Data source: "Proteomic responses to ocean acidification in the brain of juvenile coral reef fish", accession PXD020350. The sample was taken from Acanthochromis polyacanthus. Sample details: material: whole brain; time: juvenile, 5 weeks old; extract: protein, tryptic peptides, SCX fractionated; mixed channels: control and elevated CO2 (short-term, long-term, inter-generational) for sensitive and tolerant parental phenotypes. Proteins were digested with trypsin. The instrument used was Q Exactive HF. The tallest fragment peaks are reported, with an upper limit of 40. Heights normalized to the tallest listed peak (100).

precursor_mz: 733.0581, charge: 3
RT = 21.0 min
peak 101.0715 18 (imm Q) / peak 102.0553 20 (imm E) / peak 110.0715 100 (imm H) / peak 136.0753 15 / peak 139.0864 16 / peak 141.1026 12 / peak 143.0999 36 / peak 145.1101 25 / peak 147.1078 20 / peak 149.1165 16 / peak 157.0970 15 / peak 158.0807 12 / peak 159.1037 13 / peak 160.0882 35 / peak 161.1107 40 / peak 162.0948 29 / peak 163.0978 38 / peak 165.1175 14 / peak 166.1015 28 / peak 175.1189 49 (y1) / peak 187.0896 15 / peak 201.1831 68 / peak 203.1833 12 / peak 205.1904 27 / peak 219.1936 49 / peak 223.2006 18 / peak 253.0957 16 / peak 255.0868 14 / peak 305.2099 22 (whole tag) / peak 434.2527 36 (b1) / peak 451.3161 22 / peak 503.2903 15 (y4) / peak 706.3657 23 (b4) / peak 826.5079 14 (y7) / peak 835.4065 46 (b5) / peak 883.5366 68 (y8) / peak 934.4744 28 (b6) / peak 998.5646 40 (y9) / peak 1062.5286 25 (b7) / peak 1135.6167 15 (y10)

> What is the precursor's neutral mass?
The m/z less the proton mass (1.00728), all multiplied by 3, is 2196.152 Da.

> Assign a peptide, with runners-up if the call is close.
(itraq8)-ESGQEVQHDGPLINLTR [secure]

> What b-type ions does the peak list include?
b1, b4, b5, b6 and b7.

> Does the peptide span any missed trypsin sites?
Zero missed sites.